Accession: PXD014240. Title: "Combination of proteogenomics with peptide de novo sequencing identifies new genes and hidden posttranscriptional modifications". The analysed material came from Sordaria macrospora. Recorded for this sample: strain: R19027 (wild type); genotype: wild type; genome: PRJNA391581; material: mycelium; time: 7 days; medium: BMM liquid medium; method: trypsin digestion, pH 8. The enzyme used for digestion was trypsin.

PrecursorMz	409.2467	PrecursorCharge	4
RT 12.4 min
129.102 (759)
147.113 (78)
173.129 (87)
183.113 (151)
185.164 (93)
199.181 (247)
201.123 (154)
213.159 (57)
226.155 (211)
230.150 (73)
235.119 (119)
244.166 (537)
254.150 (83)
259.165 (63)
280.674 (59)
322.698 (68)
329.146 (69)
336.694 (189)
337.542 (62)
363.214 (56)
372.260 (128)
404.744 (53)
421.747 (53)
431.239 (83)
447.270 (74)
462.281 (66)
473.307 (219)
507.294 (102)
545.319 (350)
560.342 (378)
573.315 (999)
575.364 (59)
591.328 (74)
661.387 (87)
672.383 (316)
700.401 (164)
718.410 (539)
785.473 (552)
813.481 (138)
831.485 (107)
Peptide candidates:
1. EVKPHVLIGTSTKPK (prob. 99%)
Elemental formula: C74H128N20O21
Calculated monoisotopic mass: 1632.9563 Da
Precursor mass error: +0.9 ppm
Matched intensity: 81%
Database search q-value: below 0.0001
Protein match: Malic enzyme (SMACR_00563, A0A8S9A138)
Neutral mass: 1632.958 Da
Order not shown by the fragments: E1-H5, V6-L7
Labelled peaks:
129.10	y(1)-H2O
147.11	y(1)
185.16	internal VL-CO
201.12	a(2)
213.16	internal VL
226.16	y(2)-H2O
230.15	internal TK
235.12	internal PH
244.17	y(2)
280.67	y(5)++
336.69	b(6)-H2O++
363.21	internal KPH
372.26	y(3)
404.74	precursor-H2O++++
447.27	internal PHVL
462.28	internal VKPH
473.31	y(4)
560.34	y(5)
573.32	b(5)-H2O
591.33	b(5)
661.39	y(6)
672.38	b(6)-H2O
700.40	y(7)-H2O
718.41	y(7)
785.47	b(7)-H2O
813.48	y(8)-H2O
831.49	y(8)